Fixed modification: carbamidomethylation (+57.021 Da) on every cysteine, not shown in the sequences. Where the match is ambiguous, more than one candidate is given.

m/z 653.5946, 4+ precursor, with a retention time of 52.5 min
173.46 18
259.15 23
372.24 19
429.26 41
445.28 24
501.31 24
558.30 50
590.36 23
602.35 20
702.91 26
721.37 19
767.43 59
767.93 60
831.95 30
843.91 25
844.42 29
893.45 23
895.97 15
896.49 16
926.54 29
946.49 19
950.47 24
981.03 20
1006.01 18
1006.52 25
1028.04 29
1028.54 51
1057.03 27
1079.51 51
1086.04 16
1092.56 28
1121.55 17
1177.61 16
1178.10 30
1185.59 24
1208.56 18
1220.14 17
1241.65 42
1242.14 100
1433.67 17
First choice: LIAEGTAPRRPQPEEGATYEGIQK
Reliability: almost certain, 99%
PTMs: none; Calculated monoisotopic mass: 2610.3402 Da; Precursor mass error: +3.5 ppm; Backbone bonds with an ion: 15 of 23; Residues the ladder does not order: L1-G5, A7-R9, R10-P11, Q12-P13
Ion assignments: 259.15 (z2), 372.24 (z3), 429.26 (z4), 445.28 (y4), 501.31 (c5), 558.30 (z5), 590.36 (c11++), 602.35 (c6), 702.91 (c13++), 767.43 (c14++), 767.93 (c14++ M+1), 831.95 (c15++), 843.91 (z15++), 844.42 (z15++ M+1), 893.45 (z8), 895.97 (c17++), 926.54 (c9), 946.49 (c18++), 950.47 (z9), 1006.01 (z18++), 1006.52 (z18++ M+1), 1028.04 (c19++), 1028.54 (c19++ M+1), 1079.51 (z10), 1092.56 (c20++), 1177.61 (c22++), 1178.10 (c22++ M+1), 1208.56 (z11), 1241.65 (c23++), 1433.67 (z13)

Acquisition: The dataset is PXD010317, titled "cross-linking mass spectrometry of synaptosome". The origin of the sample is Mus musculus. Recorded for this sample: run type: fraction series; strain: C57BL/6; material: cerebellum; extract: synaptosome fraction; treatment: DSSO cross-linking; fraction: SCX fraction 17. Proteins were subjected to digestion with trypsin. Measured on LTQ Orbitrap Elite (ETD).